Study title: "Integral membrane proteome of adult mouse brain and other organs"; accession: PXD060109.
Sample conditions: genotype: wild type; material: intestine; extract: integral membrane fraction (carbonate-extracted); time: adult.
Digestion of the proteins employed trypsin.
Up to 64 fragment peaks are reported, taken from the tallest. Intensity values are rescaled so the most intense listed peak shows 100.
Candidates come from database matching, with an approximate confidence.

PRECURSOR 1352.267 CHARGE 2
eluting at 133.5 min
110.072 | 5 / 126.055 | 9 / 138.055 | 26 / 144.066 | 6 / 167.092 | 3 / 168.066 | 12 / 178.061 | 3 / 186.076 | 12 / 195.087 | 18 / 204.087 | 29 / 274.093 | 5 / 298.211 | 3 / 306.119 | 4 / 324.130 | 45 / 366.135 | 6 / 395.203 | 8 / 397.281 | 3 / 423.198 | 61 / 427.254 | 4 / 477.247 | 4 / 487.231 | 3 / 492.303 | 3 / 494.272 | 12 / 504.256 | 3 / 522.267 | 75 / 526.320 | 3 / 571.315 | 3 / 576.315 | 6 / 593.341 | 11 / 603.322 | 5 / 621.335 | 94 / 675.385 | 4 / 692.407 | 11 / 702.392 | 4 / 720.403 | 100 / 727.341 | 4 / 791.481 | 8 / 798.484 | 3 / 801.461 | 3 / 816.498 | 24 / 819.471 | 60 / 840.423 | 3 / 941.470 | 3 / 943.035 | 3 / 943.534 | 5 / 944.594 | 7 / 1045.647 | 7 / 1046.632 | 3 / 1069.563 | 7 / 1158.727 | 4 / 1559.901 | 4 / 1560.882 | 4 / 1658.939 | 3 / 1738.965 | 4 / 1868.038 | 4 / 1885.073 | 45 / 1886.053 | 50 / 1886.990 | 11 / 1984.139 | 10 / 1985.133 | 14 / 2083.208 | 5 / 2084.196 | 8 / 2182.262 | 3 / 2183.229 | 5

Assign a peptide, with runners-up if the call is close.
GHEVVVVVPEVSWQLTKPLNFVVK - 99%

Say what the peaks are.
110.072 -> Imm-H, 167.092 -> a2, 195.087 -> b2, 298.211 -> int. VVV, 306.119 -> b3-H2O, 324.130 -> b3, 395.203 -> a4, 397.281 -> int. VVVV, 423.198 -> b4, 427.254 -> int. EVVV, 494.272 -> a5, 504.256 -> b5-H2O, 522.267 -> b5, 593.341 -> a6, 603.322 -> b6-H2O, 621.335 -> b6, 692.407 -> a7, 702.392 -> b7-H2O, 720.403 -> b7, 727.341 -> int. PEVSWQ, 791.481 -> a8, 801.461 -> b8-H2O, 816.498 -> y7, 819.471 -> b8, 943.035 -> y16^2+, 943.534 -> y16^2+ isotope, 944.594 -> y8, 1045.647 -> y9, 1158.727 -> y10, 1559.901 -> y13, 1868.038 -> y16-NH3, 1885.073 -> y16, 1984.139 -> y17, 1985.133 -> y17 isotope, 2083.208 -> y18, 2084.196 -> y18 isotope, 2182.262 -> y19

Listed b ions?
b2, b3, b4, b5, b6, b7 and b8.